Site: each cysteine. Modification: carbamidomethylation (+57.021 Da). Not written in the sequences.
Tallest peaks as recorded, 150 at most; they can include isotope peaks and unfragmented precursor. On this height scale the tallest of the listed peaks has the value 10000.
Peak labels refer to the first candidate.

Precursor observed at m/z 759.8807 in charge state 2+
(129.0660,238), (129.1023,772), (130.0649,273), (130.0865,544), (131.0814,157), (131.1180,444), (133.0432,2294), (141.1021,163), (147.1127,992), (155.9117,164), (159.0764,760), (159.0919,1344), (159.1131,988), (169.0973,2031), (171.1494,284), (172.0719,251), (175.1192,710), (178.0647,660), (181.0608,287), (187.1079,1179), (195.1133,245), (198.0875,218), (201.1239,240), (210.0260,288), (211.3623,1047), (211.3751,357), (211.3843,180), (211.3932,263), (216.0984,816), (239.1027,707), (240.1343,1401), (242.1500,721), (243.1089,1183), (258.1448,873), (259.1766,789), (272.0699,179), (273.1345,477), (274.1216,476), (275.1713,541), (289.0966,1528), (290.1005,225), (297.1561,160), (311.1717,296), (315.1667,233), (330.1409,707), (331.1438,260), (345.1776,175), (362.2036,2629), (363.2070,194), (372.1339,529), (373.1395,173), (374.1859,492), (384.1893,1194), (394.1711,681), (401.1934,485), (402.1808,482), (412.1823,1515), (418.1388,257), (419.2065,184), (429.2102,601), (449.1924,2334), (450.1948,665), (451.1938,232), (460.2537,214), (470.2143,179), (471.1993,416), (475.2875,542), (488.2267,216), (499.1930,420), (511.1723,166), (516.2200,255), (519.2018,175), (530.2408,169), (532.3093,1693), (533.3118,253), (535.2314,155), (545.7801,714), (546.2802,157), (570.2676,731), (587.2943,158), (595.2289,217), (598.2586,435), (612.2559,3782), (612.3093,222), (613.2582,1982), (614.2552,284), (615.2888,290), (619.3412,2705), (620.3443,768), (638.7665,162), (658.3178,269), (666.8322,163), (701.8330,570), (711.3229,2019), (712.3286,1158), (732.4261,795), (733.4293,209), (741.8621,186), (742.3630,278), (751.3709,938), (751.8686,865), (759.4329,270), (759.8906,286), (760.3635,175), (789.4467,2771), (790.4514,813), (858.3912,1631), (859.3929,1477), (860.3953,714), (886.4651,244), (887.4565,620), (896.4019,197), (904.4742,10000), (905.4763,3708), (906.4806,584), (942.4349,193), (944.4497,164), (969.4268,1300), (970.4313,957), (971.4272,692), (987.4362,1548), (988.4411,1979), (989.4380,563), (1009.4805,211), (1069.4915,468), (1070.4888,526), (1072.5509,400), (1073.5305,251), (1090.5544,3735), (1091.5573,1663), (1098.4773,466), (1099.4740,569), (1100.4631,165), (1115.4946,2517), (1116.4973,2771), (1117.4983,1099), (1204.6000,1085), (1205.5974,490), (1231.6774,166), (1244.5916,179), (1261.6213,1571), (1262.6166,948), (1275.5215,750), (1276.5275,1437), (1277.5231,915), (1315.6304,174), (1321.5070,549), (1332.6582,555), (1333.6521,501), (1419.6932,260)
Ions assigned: 147.11 [y1 +K]; 275.17 [y2 +Q]; 362.20 [y3 +S]; 475.29 [y4 +L]; 532.31 [y5 +G]; 619.34 [y6 +S]; 732.43 [y7 +L]; 789.45 [y8 +G]; 904.47 [y9 +N[Deamidated]]; 1090.55 [y10 +W]; 545.78 [y10++]; 1204.60 [y11 +N]; 1261.62 [y12 +G]; 1332.66 [y13 +A]; 666.83 [y13++]; 1419.69 [y14 +S]; 187.11 [b2 +VS]; 258.14 [b3 +A]; 315.17 [b4 +G]; 429.21 [b5 +N]; 615.29 [b6 +W]; 1244.59 [b13]; 129.10 [y1-H2O]; 130.09 [y1-NH3]; 345.18 [y3-NH3]; 886.47 [y9-H2O]; 1072.55 [y10-H2O]; 1073.53 [y10-NH3]; 1315.63 [y13-NH3]; 658.32 [y13-NH3++]; 701.83 [y14-NH3++]; 169.10 [b2-H2O]; 240.13 [b3-H2O]; 297.16 [b4-H2O]; 412.18 [b5-NH3]; 598.26 [b6-NH3]; 159.11 [a2]; 587.29 [a6]; 751.37 [precursor-NH3++]; 129.07 [internal-AG]; 131.08 [internal-SA-CO]; 159.08 [internal-SA]; 172.07 [internal-GN]; 198.09 [internal-SQ-H2O]; 201.12 [internal-LS]; 216.10 [internal-SQ]; 243.11 [internal-AGN]; 330.14 [internal-SAGN]; 159.09 [W immonium]; 331.14 [internal-SAGN M+1]; 363.21 [y3 M+1]; 533.31 [y5 M+1]; 546.28 [y10++ M+1]; 620.34 [y6 M+1]; 733.43 [y7 M+1]; 751.87 [precursor-NH3++ M+1]; 790.45 [y8 M+1]; 905.48 [y9 M+1]; 906.48 [y9 M+2]; 1091.56 [y10 M+1]; 1205.60 [y11 M+1]; 1262.62 [y12 M+1]; 1333.65 [y13 M+1]
Peptide: VSAGNWN[Deamidated]GLSGLSQK, 99%
PTMs: deamidation on N7
Elemental formula: C65H103N19O23
Bond coverage: 14 of 14
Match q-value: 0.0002
From protein: Slr6110 protein (slr6110, Q6YRP4)
Organism: Synechocystis sp.

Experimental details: This sample is of Synechocystis sp. PCC 6803 substr. GT-I origin. Sample details: strain: PCC 6803 substrain GT-I; material: cells; medium: BG-11; setting: turbidostat photobioreactor, artificial day-night light regime, 7% CO2. Protein digestion was performed with trypsin. Mass spectrometer Q Exactive HF, fragmentation HCD.